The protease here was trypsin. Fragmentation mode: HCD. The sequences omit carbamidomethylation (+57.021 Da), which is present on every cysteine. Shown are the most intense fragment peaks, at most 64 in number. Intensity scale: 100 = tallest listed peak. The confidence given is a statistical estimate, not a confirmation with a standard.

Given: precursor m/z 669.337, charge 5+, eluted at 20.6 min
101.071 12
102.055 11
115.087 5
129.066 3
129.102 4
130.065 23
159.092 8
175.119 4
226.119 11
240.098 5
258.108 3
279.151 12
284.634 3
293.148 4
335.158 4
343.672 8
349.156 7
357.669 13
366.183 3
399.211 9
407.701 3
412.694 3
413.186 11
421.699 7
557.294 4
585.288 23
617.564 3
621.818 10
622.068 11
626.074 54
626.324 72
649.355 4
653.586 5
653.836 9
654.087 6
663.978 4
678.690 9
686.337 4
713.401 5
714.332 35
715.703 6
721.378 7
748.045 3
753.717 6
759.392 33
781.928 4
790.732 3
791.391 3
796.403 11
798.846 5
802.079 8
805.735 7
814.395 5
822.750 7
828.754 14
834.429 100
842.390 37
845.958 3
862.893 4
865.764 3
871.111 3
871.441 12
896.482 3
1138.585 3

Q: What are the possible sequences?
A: ARGNWEQPQNQNQTQHKQRPQATAEQIR
Probability correct: 0.99

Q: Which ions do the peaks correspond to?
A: 834.43 [y21³⁺] | 842.39 [b7] | 714.33 [b6] | 759.39 [y19³⁺] | 585.29 [b5] | 357.67 [b6²⁺] | 101.07 [immonium Q] | 226.12 [int(QP)] | 413.19 [b7-NH3²⁺] | 102.06 [immonium E] | 399.21 [b4] | 678.69 [y17³⁺] | 802.08 [y20³⁺] | 159.09 [immonium W] | 349.16 [b6-NH3²⁺] | 421.70 [b7²⁺] | 721.38 [y18³⁺] | 814.40 [a7] | 713.40 [y12²⁺] | 240.10 [int(EQ-H2O)] | 781.93 [y13²⁺] | 557.29 [a5] | 649.36 [y11²⁺] | 686.34 [a6] | 175.12 [y1] | 293.15 [b5²⁺] | 284.63 [b5-NH3²⁺] | 1138.59 [y19²⁺] | 258.11 [int(EQ)] | 896.48 [y15²⁺] | 845.96 [y14²⁺] | 412.69 [b7-H2O²⁺]

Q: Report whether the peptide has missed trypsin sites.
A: Yes; the enzyme missed 2, after R2 and K17.

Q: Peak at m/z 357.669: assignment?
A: The m/z 357.669 peak is b6²⁺, meaning the first 6 residues (ARGNWE), charge 2+.

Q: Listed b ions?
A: b4, b5, b6 and b7.

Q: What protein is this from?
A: Ubiquitin-associated protein 2-like (UBAP2L, Q14157), residues 10 to 37.